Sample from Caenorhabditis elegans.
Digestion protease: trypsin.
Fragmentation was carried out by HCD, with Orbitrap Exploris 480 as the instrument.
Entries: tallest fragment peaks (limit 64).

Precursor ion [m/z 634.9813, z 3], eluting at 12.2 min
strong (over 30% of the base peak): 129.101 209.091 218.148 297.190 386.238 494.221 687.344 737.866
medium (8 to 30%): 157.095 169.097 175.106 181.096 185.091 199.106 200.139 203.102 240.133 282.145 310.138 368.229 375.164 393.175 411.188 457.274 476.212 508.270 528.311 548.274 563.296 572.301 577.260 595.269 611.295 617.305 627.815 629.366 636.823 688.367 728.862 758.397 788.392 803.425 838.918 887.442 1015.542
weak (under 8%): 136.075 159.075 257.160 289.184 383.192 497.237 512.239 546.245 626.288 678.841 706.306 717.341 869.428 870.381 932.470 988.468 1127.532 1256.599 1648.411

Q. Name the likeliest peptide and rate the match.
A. EPTTTTEQKEETAAPAKA [very high]

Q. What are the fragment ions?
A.
218.15 → y(2)
289.18 → y(3)
386.24 → y(4)
457.27 → y(5)
528.31 → y(6)
629.37 → y(7)
758.40 → y(8)
887.44 → y(9)
1015.54 → y(10)
508.27 → y(10)^2
572.30 → y(11)^2
636.82 → y(12)^2
687.34 → y(13)^2
737.87 → y(14)^2
788.39 → y(15)^2
838.92 → y(16)^2
200.14 → y(2)-H2O
368.23 → y(4)-H2O
869.43 → y(9)-H2O
563.30 → y(11)-H2O^2
627.82 → y(12)-H2O^2
678.84 → y(13)-NH3^2
728.86 → y(14)-H2O^2
209.09 → b(2)-H2O
310.14 → b(3)-H2O
411.19 → b(4)-H2O
512.24 → b(5)-H2O
870.38 → b(8)-H2O
199.11 → a(2)
169.10 → int. AP
175.11 → int. TT-CO
185.09 → int. TT-H2O
203.10 → int. TT
240.13 → int. AAP
257.16 → int. QK
297.19 → int. PAK

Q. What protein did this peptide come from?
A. CSD domain-containing protein (cey-4, G5EDV3), residues 277 to 294.

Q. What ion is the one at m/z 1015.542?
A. The annotation at m/z 1015.542 is y(10), which stands for the last 10 residues (KEETAAPAKA), charge 1+.

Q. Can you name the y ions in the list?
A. y2, y3, y4, y5, y6, y7, y8, y9, y10, y11, y12, y13, y14, y15 and y16.

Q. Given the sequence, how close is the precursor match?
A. The calculated m/z is 634.9812, so the error is +0.1 ppm.